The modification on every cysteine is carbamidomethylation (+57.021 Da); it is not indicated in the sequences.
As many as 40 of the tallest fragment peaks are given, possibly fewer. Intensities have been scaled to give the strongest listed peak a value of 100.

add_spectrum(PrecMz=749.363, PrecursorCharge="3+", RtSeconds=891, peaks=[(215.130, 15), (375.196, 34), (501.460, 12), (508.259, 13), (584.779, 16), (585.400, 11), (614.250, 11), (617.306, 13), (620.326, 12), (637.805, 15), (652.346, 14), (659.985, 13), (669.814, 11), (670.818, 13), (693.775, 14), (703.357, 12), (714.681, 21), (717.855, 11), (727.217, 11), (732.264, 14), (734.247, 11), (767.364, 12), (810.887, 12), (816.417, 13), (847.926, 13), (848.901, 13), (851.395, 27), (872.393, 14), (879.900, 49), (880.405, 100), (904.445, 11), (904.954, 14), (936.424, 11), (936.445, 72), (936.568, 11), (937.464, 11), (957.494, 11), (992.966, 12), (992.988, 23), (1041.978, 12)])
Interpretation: NFIIGTFDATVYHM[+15.9949]TVDGTK, probable
Mods: oxidation on M14
Molecular formula: C101H152N24O32S
Monoisotopic mass: 2245.0725 Da
Intensity explained: 51%
Backbone bonds with an ion: 7 of 19
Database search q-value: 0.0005
Protein: Cilia- and flagella-associated protein 251 (Cfap251, E9Q743)
Residues: 728-747
Precursor neutral mass: 2245.067 Da
Order not fixed by the main ion series: N1-F2, T6-D8, A9-H13, T15-K20
Marked peaks: b3 (375.20), y6 (620.33), y12++ (669.81), y7 (767.36), y15++ (851.40), y16++ (879.90), y16++ M+1 (880.41), y17-CH4SO++ (904.45), b16-H2O++ (904.95), y17++ (936.45), y18++ (992.99), b19-NH3++ (1041.98)

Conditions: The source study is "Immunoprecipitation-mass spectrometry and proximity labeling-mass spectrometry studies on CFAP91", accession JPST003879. Species: Mus musculus. The study asks which proteins interact with or lie close to the radial spoke 3 protein CFAP91 in mouse testis and sperm. Testis lysates from wild-type mice and from Cfap91 knockout mice rescued with a CFAP91-BioID2-3xFLAG transgene were immunoprecipitated with anti-FLAG. Sperm from the same genotypes were biotin-labelled and streptavidin pull-downs were analysed by LC-MS/MS. The sample: method: nanoLC-MS/MS, timsTOF Pro. Protease used: trypsin.